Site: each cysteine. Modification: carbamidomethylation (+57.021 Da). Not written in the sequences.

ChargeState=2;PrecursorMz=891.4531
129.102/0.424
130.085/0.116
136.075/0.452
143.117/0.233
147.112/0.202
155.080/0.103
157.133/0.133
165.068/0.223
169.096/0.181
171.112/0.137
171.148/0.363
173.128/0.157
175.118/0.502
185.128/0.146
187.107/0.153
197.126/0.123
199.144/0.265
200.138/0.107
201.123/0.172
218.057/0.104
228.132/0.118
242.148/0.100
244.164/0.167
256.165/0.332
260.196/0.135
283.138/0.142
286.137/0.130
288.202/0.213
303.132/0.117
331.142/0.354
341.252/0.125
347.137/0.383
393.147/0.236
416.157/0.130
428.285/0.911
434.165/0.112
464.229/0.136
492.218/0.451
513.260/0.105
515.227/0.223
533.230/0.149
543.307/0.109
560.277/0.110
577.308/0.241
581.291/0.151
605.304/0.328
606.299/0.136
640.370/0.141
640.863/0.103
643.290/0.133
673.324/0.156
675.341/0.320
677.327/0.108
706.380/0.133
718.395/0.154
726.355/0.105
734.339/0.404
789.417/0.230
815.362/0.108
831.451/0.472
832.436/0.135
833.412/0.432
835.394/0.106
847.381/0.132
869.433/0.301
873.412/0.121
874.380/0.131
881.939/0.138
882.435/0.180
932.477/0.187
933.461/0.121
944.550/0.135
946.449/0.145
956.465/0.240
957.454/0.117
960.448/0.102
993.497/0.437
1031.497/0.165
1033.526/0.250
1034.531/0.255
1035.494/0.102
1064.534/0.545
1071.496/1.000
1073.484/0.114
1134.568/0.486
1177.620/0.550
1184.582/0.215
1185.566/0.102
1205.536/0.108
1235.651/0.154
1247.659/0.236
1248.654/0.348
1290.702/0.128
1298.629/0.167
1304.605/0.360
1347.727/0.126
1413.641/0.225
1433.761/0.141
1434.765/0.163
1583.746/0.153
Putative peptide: VVGLDNLN(+0.98)SYYDPALK (very high)
PTMs: deamidation on N8 | Calculated monoisotopic mass: 1780.8883 Da | Precursor mass error: +1.9 ppm | Share of listed intensity explained: 30% | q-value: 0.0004 | Observed mass: 1780.892 Da
Identified fragments: 129.102 is y1-18, 130.085 is y1-17, 136.075 is Y immonium, 147.112 is y1, 171.148 is a2, 199.144 is b2, 256.165 is b3, 260.196 is y2, 286.137 is internal GLD, 428.285 is y4, 543.307 is y5, 581.291 is b6-17, 706.380 is y6, 833.412 is y15-17^2, 869.433 is y7, 882.435 is precursor-18^2, 956.465 is y8, 1071.496 is y9, 1184.582 is y10, 1298.629 is y11, 1413.641 is y12, 1583.746 is y14

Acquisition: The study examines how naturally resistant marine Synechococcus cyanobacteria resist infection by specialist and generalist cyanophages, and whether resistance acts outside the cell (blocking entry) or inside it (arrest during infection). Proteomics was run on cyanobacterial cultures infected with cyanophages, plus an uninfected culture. The sample: organism: Synechococcus; treatment: cyanophage infection. Protease for the digest: trypsin. Acquisition: HCD on Q Exactive.